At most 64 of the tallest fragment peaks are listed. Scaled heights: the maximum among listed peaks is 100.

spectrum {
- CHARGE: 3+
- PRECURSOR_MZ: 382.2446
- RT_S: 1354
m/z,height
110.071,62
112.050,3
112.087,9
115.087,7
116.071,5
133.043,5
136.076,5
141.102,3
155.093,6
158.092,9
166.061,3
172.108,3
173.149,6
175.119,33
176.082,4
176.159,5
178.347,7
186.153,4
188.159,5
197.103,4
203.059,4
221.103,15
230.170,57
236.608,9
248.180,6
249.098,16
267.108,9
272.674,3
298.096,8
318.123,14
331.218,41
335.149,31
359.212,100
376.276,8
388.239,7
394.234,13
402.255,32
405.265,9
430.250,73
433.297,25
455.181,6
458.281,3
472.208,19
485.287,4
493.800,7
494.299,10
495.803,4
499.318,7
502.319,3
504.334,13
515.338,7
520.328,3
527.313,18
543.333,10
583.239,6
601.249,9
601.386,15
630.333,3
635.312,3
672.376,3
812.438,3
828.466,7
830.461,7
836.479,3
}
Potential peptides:
* (tmt)-TGRPAGK(tmt) - 0.99
Modified residues: a TMT 6/10/11-plex tag on the N-terminus and a TMT 6/10/11-plex tag on K7; Elemental formula: C44[13C]8H91N13[15N]2O13; Monoisotopic mass: 1143.7130 Da; Share of listed intensity explained: 23%; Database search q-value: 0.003; Protein: Copine-3 (CPNE3, O75131); Precursor neutral mass: 1143.712 Da; Stretches of unproven order: none
Matched peaks:
mz,ion
376.28,y1
433.30,y2
504.33,y3
601.39,y4
331.22,b1
388.24,b2
272.67,b3++
527.31,b3-NH3
112.09,imm(R-NH3)
230.17,tag ion

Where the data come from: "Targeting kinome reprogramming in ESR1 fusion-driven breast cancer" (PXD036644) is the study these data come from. Species listed for the study: Homo sapiens and Mus musculus. Sample details: material: patient-derived xenograft tumor; clinical group: ER-positive breast cancer; fraction: 05. The enzyme used for digestion was trypsin. Acquired on LTQ Orbitrap with HCD.